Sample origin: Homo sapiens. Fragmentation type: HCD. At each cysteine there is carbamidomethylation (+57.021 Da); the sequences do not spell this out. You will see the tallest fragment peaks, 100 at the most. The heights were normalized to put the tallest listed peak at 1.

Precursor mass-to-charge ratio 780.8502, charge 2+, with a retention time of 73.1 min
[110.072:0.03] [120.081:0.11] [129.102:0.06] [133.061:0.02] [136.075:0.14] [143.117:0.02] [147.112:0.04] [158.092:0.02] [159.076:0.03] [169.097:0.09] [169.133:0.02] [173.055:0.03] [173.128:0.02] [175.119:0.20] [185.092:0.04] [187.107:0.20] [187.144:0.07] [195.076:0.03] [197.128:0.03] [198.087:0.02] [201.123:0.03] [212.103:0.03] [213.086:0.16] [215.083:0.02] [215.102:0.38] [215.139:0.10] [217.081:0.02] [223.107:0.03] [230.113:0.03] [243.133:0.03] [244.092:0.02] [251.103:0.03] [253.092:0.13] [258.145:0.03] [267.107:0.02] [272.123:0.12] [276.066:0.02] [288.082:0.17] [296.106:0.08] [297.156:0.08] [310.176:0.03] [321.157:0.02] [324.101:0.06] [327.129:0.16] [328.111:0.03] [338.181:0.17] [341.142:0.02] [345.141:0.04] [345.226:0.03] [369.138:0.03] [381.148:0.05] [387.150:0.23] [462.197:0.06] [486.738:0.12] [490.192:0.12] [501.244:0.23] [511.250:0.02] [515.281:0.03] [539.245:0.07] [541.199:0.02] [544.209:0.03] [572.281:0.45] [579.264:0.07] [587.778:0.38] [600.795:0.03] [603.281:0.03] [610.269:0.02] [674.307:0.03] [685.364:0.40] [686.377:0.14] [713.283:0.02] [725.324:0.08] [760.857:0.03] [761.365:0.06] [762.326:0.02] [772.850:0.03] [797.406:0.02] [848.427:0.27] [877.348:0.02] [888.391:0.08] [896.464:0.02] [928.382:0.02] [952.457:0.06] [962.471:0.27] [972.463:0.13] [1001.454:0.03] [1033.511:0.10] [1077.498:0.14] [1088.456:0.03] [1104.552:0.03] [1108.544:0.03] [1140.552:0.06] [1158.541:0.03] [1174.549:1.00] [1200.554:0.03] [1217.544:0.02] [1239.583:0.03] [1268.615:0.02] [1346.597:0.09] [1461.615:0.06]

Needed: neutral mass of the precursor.
The neutral mass is 1559.686 Da, from (m/z − 1.00728) × 2.

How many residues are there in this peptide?
Number of residues: 13.

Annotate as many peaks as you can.
175.119 y1 | 338.181 y2 | 501.244 y3 | 572.281 y4 | 685.364 y5 | 848.427 y6 | 962.471 y7 | 1077.498 y8 | 1174.549 y9 | 587.778 y9++ | 1346.597 y11 | 1461.615 y12 | 215.102 b2 | 272.123 b3 | 387.150 b4 | 158.092 y1-NH3 | 321.157 y2-NH3 | 579.264 y9-NH3++ | 369.138 b4-H2O | 187.107 a2 | 173.055 int(DG) | 185.092 int(DP-CO) | 213.086 int(DP) | 288.082 int(DGD) | 327.129 int(PDN) | 328.111 int(DPD) | 490.192 int(PDNY) | 511.250 int(YIAY) | 136.075 imm Y

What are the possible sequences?
VDGDPDNYIAYYR, probability 0.99

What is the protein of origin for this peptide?
DnaJ homolog subfamily C member 3 (DNAJC3, Q13217), residues 64 to 76.